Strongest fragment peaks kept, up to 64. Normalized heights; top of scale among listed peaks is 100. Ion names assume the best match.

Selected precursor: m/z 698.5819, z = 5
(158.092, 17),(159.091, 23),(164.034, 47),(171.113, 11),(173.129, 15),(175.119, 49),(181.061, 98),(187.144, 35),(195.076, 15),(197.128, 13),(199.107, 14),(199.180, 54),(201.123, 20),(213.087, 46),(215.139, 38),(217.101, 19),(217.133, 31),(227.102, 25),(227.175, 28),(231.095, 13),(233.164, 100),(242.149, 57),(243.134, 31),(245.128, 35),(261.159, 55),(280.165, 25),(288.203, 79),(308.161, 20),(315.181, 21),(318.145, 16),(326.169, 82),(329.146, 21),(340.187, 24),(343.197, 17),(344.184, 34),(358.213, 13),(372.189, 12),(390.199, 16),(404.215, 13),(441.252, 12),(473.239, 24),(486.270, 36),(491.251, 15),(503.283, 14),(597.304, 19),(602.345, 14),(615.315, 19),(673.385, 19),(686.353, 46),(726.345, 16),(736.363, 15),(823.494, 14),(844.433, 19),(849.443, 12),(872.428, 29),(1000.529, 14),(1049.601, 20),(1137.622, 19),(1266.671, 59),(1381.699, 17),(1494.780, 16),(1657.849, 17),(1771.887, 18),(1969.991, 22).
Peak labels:
1266.671 y9
199.180 a2
175.119 y1
227.175 b2
159.091 Imm-W
1969.991 y15
1137.622 y8
1771.887 y13
1657.849 y12
158.092 y1-NH3
1381.699 y10
1494.780 y11
823.494 b7
Assignment: LLLEKPEILLLDEPTNYLDEQHIEWLRR - fairly high, 90%
PTMs: none
Formula: C160H254N40O47
Calculated mass: 3487.8715 Da
Precursor mass error: +0.5 ppm
Intensity explained: 20%
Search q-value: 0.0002
Neutral mass: 3487.873 Da

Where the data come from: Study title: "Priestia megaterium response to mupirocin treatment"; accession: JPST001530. The sample comes from Priestia megaterium NBRC 15308 = ATCC 14581. Proteins were cut into peptides with trypsin. Acquisition instrument: Q Exactive.